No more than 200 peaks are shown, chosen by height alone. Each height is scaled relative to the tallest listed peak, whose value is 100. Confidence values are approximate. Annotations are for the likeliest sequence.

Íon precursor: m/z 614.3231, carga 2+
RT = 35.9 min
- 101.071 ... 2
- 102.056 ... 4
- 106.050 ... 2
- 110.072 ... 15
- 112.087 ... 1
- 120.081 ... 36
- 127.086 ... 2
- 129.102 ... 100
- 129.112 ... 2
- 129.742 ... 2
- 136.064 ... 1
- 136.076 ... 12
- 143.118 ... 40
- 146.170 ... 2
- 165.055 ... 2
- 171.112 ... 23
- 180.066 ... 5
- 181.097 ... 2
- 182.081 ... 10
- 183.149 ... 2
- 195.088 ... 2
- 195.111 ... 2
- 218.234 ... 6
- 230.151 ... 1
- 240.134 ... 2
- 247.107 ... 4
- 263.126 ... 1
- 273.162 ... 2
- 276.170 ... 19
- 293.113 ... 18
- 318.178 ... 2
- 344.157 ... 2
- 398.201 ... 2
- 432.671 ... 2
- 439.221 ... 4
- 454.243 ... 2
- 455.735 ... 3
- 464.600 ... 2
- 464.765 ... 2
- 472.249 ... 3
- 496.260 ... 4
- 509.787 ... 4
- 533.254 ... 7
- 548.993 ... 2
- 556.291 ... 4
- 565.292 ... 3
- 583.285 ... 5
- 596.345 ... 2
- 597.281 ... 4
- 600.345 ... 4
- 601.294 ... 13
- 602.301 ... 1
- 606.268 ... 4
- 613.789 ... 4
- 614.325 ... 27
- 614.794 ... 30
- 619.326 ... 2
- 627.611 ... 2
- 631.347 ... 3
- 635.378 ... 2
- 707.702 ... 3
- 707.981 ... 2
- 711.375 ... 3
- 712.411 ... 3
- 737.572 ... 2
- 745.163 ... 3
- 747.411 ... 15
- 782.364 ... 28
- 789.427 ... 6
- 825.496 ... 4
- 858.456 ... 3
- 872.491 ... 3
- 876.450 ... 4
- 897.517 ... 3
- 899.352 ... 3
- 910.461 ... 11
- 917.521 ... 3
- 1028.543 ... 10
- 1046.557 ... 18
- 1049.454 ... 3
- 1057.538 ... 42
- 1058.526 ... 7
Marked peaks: 182.081 y1, 439.221 y3, 597.281 y5, 782.364 y7, 910.461 y8, 455.735 y8^2, 1057.538 y9, 171.112 b2, 318.178 b3, 631.347 b6, 789.427 b8, 917.521 b9, 1046.557 b10, 293.113 y2-H2O, 1028.543 b10-H2O, 143.118 a2, 614.325 prec^2, 230.151 TK internal, 276.170 FK internal, 344.157 GQGT internal, 101.071 imm. Q, 102.056 imm. E, 120.081 imm. F, 136.076 imm. Y
Proposed peptide: AVFKGQGTKEY 0.99
Modifications: none
Chemical formula: C56H86N14O17
Mass error: +1.7 ppm
Intensity explained: 51%
From protein: DnaJ homolog subfamily C member 10 (DNAJC10, Q8IXB1)
Order not shown by the fragments: A1-V2, G5-Q6, G7-T8

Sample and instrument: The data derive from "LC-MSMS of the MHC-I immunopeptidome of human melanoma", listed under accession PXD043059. Biological source: Homo sapiens. Sample details: extract: MHC class I immunoprecipitated peptides. No digest: the peptides were measured without adding a protease. The instrument used was orbitrap.